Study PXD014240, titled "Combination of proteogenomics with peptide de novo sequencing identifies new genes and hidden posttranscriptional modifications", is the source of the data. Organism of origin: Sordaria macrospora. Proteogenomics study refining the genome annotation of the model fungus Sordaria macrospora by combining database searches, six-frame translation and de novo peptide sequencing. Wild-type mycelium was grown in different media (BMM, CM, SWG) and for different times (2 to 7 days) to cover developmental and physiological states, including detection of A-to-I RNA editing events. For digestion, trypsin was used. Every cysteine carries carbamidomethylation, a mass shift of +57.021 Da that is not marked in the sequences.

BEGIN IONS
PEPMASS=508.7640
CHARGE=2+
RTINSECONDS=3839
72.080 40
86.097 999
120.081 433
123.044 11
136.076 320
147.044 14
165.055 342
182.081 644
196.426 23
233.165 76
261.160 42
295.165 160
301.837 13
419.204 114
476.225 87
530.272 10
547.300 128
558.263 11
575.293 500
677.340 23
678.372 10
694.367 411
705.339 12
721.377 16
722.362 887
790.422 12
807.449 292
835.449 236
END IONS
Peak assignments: 182.081: y1 +Y | 295.165: y2 +L | 419.204: b3 +RFD | 476.225: b4 +G | 575.293: b5 +V | 722.362: b6 +F | 835.449: b7 +L | 558.263: b5-NH3 | 705.339: b6-NH3 | 547.300: a5 | 694.367: a6 | 807.449: a7 | 233.165: internal FL-CO | 261.160: internal FL | 72.080: imm. V | 86.097: imm. L/I | 120.081: imm. F | 136.076: imm. Y
Suggested sequence: RFDGVFLY
Probability correct: 0.99
Next best: none in contention
Molecular formula: C50H69N11O12
Calculated monoisotopic mass: 1015.5127 Da
Precursor mass error: +0.7 ppm
Explained intensity: 92%
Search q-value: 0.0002
Precursor neutral mass: 1015.513 Da
Order taken from the database: R1-D3